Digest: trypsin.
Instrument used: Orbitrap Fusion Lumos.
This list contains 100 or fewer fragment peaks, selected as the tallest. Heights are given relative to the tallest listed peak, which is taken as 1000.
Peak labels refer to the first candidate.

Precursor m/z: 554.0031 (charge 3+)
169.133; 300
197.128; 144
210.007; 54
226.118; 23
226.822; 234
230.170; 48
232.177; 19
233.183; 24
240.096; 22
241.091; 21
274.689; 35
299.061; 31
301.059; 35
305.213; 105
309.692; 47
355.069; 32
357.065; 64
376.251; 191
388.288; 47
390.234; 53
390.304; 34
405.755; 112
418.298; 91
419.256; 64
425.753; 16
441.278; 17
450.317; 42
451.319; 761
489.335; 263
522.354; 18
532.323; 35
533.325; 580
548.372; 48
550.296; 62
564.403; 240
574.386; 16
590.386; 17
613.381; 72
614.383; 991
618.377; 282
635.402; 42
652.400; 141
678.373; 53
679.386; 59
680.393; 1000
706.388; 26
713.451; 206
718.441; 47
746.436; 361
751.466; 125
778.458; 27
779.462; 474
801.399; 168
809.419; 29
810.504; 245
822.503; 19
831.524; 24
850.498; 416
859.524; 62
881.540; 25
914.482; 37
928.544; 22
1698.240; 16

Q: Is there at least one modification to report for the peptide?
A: The answer is yes: a TMTpro tag on the N-terminus and a TMTpro tag on K9.

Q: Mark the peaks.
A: b3 (680.393); y2 (614.383); y1 (451.319); b2 (533.325); b4 (779.462); b5 (850.498); internal-PV-28 (169.133); y4 (810.504); y3 (713.451); internal-PV (197.128); a3 (652.400); a4 (751.466); y4^2 (405.755); tag ion (305.213); b1 (418.298); a1 (390.304); y5 (881.540); a5 (822.503); y5^2 (441.278)

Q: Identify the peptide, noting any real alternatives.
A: (+304.21)-LDFVAPVYK(+304.21)
Confidence: 99%

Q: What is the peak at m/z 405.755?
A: You are looking at y4^2 at m/z 405.755, which corresponds to the last 4 residues (PVYK), charge 2+.

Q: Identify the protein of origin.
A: Acyl-CoA thioester hydrolase (Bd1827, Q6MM21), residues 78 to 86.

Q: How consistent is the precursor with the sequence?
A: Calculated m/z: 554.0037; error: -1.1 ppm.